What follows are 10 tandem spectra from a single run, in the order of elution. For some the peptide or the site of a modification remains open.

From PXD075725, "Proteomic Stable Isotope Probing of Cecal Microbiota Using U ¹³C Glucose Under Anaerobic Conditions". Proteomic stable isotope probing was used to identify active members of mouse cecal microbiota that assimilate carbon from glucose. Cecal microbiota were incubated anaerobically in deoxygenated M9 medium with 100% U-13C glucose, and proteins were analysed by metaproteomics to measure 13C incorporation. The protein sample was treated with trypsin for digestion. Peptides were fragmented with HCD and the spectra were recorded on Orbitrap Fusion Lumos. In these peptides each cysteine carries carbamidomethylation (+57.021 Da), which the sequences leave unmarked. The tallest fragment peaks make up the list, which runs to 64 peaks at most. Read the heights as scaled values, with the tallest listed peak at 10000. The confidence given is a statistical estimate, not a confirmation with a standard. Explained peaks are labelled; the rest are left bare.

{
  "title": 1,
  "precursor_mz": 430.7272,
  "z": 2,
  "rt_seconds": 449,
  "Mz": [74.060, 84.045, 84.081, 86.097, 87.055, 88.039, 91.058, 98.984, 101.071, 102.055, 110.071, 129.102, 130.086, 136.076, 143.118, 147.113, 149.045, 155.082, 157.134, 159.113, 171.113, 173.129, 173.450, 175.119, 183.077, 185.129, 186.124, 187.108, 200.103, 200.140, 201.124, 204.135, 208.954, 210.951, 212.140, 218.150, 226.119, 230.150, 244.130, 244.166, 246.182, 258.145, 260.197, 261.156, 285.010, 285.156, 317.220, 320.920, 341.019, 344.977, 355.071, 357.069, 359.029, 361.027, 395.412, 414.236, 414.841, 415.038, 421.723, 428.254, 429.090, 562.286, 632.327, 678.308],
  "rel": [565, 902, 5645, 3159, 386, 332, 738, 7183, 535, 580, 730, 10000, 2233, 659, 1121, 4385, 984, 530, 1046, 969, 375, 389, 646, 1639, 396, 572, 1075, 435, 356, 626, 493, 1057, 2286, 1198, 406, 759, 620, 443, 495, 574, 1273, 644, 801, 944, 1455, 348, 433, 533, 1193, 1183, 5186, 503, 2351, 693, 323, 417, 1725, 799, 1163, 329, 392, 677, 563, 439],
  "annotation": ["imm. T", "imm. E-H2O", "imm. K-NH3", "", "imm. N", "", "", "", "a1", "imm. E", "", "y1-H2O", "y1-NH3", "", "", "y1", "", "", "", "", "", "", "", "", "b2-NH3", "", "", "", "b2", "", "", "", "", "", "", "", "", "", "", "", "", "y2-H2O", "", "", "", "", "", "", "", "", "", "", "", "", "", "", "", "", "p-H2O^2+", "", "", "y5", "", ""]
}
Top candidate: QAVTNAEK 0.35

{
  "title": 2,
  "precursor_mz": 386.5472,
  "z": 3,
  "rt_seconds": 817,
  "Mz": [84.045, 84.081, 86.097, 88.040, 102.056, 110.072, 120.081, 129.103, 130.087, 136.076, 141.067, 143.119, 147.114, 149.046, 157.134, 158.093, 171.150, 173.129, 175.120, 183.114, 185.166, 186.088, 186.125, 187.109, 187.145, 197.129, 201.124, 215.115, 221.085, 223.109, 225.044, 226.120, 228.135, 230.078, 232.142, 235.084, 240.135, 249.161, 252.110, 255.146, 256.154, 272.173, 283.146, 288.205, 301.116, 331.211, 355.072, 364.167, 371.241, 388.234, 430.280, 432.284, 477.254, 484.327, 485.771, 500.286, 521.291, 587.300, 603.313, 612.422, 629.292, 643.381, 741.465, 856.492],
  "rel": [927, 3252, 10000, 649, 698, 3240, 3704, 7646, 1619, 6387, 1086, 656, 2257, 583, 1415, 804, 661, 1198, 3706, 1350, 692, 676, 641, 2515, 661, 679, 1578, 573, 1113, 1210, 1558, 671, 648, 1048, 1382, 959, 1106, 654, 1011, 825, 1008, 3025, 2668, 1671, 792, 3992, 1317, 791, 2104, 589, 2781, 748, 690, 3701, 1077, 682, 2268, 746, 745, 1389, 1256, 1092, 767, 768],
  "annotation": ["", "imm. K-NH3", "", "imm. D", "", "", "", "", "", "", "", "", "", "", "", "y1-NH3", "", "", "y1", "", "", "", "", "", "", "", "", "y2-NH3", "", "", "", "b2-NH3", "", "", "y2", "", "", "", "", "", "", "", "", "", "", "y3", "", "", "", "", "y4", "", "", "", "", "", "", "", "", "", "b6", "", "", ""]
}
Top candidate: NKDGVDVVVGR 0.90
Calculated mass: 1156.6200 Da
Cleavages seen: 5 of 10

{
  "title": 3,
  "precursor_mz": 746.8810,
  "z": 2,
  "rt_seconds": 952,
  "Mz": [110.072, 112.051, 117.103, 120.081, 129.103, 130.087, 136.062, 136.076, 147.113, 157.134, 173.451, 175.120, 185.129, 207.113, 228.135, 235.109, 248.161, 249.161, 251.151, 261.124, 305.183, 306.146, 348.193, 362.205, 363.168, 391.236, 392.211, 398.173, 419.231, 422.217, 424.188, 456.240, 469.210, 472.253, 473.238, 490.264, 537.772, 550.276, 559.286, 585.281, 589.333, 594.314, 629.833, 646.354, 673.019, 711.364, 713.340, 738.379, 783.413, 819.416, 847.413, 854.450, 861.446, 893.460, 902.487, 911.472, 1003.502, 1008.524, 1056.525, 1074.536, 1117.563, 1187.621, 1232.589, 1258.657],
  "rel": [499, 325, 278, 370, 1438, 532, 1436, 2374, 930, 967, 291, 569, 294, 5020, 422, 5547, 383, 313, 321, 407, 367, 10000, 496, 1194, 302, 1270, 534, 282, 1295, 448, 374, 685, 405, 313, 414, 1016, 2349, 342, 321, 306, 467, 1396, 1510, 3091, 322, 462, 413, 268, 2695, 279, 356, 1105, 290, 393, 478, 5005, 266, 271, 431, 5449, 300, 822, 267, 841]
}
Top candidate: none found

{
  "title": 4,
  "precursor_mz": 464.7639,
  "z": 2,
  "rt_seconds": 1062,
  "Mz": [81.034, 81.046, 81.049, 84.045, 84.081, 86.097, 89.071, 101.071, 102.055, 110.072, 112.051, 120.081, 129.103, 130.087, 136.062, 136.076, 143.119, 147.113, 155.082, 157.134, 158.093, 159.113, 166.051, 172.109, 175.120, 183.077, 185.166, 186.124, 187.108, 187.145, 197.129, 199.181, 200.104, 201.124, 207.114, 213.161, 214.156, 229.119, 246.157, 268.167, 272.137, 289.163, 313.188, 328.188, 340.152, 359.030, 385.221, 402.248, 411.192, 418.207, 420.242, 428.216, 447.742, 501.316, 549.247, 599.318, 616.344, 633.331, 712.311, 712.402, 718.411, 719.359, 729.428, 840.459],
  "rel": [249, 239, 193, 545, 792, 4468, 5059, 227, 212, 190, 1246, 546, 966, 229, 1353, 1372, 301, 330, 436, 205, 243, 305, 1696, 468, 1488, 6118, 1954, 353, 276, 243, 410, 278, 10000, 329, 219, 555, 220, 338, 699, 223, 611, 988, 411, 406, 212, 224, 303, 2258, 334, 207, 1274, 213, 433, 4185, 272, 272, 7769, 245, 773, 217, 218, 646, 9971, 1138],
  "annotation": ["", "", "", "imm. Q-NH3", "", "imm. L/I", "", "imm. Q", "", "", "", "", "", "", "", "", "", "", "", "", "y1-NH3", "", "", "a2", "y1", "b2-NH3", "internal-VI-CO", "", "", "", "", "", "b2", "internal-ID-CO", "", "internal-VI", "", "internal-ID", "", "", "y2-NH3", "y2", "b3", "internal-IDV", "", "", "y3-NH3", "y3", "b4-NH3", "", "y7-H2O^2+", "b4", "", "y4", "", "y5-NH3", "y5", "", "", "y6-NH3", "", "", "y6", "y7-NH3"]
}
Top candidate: AQIDVINR 0.95
Calculated mass: 927.5138 Da
Cleavages seen: 6 of 7

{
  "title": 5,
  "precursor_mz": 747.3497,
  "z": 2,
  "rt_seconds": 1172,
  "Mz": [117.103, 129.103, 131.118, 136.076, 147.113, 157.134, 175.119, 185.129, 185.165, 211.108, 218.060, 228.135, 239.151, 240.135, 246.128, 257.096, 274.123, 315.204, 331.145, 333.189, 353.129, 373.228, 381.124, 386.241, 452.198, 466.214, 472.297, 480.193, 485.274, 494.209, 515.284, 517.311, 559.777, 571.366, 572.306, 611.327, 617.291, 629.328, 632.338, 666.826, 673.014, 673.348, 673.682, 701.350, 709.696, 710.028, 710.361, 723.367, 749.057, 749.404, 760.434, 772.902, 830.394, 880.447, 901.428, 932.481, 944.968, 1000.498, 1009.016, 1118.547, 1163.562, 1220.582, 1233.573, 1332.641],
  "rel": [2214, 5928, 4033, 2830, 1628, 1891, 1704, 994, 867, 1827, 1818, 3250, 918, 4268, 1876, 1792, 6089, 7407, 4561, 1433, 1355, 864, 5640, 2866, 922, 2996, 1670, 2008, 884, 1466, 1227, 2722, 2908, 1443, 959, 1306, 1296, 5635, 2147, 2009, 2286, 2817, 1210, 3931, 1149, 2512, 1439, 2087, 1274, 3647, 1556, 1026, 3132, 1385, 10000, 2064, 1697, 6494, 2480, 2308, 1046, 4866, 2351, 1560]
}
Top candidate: no reliable match

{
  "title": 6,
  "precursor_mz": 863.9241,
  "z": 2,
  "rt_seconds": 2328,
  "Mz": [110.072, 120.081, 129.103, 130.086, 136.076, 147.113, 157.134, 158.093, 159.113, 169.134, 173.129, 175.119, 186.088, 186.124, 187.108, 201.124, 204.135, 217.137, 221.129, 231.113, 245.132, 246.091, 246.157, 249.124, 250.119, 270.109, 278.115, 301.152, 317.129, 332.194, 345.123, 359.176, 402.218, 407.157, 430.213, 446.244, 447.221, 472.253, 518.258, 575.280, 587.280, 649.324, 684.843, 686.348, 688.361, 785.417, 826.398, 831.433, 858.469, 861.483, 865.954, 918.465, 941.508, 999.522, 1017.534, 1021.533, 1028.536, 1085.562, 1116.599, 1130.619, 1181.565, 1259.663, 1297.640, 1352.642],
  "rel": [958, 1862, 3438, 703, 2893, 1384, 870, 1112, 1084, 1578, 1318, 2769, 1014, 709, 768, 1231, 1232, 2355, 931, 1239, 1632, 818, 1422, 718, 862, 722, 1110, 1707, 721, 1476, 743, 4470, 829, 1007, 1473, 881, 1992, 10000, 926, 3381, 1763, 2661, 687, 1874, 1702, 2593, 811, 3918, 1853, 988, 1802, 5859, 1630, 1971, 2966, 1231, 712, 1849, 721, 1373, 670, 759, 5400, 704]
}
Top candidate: not identified

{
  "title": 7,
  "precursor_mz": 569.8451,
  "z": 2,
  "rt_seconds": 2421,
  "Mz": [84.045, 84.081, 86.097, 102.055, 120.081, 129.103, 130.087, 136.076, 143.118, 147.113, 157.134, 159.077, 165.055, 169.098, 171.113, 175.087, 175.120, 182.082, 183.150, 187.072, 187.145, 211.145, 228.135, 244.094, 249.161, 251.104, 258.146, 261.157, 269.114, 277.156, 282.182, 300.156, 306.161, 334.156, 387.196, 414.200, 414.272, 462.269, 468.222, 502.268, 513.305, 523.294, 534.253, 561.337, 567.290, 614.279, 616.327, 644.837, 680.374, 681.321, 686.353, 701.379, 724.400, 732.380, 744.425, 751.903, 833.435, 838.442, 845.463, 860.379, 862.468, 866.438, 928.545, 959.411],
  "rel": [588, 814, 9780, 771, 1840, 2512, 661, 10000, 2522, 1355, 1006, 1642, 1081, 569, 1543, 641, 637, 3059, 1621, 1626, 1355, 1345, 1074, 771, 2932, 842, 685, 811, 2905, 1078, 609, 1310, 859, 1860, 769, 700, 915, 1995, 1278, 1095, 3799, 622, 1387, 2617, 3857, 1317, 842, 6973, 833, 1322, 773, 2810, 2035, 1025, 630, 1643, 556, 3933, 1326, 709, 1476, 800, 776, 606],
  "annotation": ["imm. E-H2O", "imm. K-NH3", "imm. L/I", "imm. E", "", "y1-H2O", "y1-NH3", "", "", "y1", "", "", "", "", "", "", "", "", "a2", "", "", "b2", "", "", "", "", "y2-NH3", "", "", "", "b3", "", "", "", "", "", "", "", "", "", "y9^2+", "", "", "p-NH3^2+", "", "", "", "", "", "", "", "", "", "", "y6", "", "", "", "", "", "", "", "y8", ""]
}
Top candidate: IPAIQEIVQK 0.75

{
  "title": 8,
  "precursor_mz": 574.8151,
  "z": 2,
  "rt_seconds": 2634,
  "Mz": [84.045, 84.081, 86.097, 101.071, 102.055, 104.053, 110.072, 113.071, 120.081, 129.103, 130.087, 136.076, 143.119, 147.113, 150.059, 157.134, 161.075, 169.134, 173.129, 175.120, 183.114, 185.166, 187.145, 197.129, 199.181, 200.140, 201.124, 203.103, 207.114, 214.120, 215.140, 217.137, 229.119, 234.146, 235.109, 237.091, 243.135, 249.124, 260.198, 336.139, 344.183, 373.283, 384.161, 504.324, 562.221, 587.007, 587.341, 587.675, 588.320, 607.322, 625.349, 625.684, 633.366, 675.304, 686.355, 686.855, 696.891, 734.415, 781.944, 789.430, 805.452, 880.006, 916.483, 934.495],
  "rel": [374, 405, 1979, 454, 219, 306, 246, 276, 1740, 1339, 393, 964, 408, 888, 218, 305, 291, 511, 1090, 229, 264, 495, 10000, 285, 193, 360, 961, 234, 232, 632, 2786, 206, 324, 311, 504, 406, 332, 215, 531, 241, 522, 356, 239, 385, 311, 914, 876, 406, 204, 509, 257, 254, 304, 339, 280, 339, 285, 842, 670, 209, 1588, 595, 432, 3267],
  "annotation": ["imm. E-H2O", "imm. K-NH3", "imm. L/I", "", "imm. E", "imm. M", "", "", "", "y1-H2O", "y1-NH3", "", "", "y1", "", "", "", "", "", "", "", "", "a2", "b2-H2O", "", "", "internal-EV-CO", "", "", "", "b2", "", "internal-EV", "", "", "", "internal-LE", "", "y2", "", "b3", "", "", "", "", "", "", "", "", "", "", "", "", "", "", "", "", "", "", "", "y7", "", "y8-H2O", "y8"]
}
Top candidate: TLEVVESMIK 0.80

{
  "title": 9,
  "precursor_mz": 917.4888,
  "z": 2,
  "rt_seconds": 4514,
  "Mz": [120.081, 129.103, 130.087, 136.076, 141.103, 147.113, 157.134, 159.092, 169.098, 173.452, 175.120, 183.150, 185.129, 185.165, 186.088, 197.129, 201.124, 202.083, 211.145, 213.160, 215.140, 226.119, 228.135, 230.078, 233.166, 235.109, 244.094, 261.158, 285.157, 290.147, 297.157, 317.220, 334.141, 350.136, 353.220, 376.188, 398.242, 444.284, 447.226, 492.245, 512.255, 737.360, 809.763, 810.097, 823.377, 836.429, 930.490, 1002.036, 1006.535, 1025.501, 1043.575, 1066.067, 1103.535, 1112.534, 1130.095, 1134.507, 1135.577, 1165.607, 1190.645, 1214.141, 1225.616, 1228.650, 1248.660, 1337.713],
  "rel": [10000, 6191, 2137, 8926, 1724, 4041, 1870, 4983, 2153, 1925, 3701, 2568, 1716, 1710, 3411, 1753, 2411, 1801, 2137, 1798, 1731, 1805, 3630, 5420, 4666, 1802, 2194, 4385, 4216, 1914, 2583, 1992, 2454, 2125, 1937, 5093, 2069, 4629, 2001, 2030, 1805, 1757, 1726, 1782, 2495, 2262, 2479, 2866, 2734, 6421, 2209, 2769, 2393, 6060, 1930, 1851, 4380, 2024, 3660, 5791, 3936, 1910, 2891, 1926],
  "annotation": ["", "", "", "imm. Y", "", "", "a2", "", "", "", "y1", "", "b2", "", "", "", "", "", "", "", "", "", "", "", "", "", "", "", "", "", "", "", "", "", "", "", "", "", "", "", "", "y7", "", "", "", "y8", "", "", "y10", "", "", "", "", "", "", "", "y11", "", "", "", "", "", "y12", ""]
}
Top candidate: LASNSLIEAVVYADAAAR 0.90
Calculated mass: 1832.9632 Da
Cleavages seen: 7 of 17

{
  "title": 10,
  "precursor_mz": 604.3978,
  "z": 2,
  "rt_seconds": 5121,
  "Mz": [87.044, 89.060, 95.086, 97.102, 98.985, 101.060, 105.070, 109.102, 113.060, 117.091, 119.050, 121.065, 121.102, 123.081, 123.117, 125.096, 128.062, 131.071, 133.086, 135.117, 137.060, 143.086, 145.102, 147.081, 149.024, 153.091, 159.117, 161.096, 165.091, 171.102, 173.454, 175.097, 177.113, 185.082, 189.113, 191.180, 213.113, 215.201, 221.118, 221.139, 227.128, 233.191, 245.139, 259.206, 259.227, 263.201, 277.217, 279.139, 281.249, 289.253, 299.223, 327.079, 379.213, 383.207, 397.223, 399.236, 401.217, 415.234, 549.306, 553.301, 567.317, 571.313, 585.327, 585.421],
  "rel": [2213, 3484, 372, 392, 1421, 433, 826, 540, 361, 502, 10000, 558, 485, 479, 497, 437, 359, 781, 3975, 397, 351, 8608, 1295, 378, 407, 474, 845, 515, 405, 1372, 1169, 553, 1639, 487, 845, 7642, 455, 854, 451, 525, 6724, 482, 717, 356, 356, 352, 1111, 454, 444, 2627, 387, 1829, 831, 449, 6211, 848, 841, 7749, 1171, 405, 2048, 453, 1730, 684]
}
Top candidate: no confident match